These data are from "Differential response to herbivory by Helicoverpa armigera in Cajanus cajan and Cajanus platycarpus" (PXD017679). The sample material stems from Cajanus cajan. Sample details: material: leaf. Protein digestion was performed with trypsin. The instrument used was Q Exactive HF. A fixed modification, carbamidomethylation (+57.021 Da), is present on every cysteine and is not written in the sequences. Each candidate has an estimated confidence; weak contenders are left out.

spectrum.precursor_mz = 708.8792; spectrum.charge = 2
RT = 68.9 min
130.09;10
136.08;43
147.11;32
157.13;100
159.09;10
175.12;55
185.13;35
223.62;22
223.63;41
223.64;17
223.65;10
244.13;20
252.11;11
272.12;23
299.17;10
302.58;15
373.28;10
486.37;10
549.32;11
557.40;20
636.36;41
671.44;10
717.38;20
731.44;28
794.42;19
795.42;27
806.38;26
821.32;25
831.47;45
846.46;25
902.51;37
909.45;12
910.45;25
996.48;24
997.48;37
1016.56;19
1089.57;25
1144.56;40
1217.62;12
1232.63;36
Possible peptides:
* AIDTNACNALLLK (prob. 99%)
Modified residues: only the fixed ones; Chemical formula: C60H105N17O20S; Matched intensity: 36%; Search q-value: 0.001; Protein's organism: Cajanus cajan; Termini: one end was not made by the enzyme; Order not shown by the fragments: A1-I2, D3-T4
Explained peaks:
mz,ion
130.09,y1-NH3
147.11,y1
157.13,a2
185.13,b2
299.17,internal NAL
373.28,y3
486.37,y4
557.40,y5
671.44,y6
831.47,y7
902.51,y8
1016.56,y9
1232.63,y11